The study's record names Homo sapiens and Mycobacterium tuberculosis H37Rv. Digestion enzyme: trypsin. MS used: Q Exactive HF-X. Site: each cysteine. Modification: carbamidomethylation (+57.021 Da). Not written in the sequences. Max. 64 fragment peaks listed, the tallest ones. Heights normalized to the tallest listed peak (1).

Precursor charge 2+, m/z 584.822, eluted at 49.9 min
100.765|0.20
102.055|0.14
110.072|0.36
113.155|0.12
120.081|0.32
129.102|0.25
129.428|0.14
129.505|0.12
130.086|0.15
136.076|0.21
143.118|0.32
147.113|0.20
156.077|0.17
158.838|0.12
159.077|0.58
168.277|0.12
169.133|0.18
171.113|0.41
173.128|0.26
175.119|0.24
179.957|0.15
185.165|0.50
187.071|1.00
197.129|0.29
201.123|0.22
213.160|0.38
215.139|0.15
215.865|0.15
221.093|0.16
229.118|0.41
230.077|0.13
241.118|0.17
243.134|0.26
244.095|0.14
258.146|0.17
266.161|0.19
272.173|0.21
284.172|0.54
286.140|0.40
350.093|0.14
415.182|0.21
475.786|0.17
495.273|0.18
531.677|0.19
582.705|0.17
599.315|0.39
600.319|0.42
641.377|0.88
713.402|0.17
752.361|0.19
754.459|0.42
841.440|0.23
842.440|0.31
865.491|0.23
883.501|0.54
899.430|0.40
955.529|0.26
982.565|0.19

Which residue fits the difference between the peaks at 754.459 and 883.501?
The peaks are 129.042 apart, matching glutamate (E) with residue mass 129.043.

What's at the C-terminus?
Lysine [K].

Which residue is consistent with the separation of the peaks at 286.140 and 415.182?
The separation is 129.042, consistent with glutamate (E) at residue mass 129.043.

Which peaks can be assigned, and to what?
m/z 147.113: y(1) +K
m/z 284.172: y(2) +H
m/z 641.377: y(5) +PFL
m/z 754.459: y(6) +L
m/z 883.501: y(7) +E
m/z 982.565: y(8) +V
m/z 187.071: b(2) +DA
m/z 286.140: b(3) +V
m/z 415.182: b(4) +E
m/z 129.102: y(1)-H2O
m/z 130.086: y(1)-NH3
m/z 266.161: y(2)-H2O
m/z 865.491: y(7)-H2O
m/z 159.077: a(2)
m/z 258.146: a(3)
m/z 495.273: internal-PFLH
m/z 102.055: imm. E
m/z 110.072: imm. H
m/z 120.081: imm. F

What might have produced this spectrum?
DAVELPFLHK, secure, 99%

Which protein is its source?
Proteasome-associated ATPase (mpa, P9WQN5, Mycobacterium tuberculosis), residues 266 to 275.

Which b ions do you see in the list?
b2, b3 and b4.

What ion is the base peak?
The m/z 187.071 peak is b(2), meaning the first 2 residues (DA), charge 1+.